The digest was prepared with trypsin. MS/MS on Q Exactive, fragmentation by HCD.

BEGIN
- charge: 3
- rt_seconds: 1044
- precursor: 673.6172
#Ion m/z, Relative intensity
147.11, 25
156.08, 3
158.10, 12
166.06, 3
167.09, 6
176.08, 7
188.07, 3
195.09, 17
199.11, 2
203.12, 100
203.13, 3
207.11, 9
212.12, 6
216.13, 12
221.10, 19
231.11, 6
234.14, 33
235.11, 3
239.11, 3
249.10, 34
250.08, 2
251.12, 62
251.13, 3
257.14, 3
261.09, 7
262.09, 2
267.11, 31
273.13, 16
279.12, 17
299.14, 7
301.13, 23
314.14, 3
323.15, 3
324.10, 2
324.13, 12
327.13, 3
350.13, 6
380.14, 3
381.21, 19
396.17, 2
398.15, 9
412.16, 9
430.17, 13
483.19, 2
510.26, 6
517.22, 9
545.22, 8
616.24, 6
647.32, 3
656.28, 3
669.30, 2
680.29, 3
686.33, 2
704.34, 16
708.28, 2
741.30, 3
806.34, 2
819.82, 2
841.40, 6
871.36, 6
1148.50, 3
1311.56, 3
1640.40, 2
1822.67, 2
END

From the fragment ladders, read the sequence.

The precursor is at m/z 673.6172, its charge is 3+, and its neutral mass is 2017.830 Da.

y series, reading in from the C-terminus, initial value water plus a proton (19.018):
y1 147.11: +128.09 = K
y2 234.14: +87.03 = S
y3 381.21: +147.07 = F
y4 510.26: +129.05 = a gap consistent with E
y5 647.32: +137.06 = H
y6 704.34: +57.02 = G
y7 841.40: +137.06 = H
y9 1148.50: +307.10 = possibly C(+57.02) + F
y10 1311.56: +163.06 = Y
Beyond the last y ion, up to the whole peptide (MH+): 707.28 = a gap (residues unknown)

The b ions, taken from the N-terminus, build up from a proton (1.007):
b2 279.12: +278.11 = possibly F + M
b4 545.22: +266.10 = possibly E + H
b5 708.28: +163.06 = Y

What the steps support is [gap 278.11][gap 266.10]YY[gap 307.10]HGH[gap 129.05]FSK; they leave the rest open.

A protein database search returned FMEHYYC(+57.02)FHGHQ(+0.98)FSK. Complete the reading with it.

278.11 = FM (calculated 278.109)
266.10 = EH (calculated 266.102)
307.10 = C(+57.02)F (calculated 307.099)
129.05 = Q(+0.98) (calculated 129.043)
Whole peptide: calculated 2017.824 Da, measured 2017.830.

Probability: 0.99
Peaks accounted for:
147.11  y1 +K
234.14  y2 +S
381.21  y3 +F
510.26  y4 +Q(+0.98)
647.32  y5 +H
704.34  y6 +G
841.40  y7 +H
1148.50  y9 +C(+57.02)F
1311.56  y10 +Y
656.28  y10^2
806.34  y12^2 +HY
279.12  b2 +FM
545.22  b4 +EH
708.28  b5 +Y
819.82  b12^2
216.13  y2-H2O
686.33  y6-H2O
251.12  a2
517.22  a4
680.29  a5
324.13  GHQ(+0.98) internal
380.14  MEH-H2O internal
398.15  MEH internal
412.16  EHY-H2O internal
430.17  EHY internal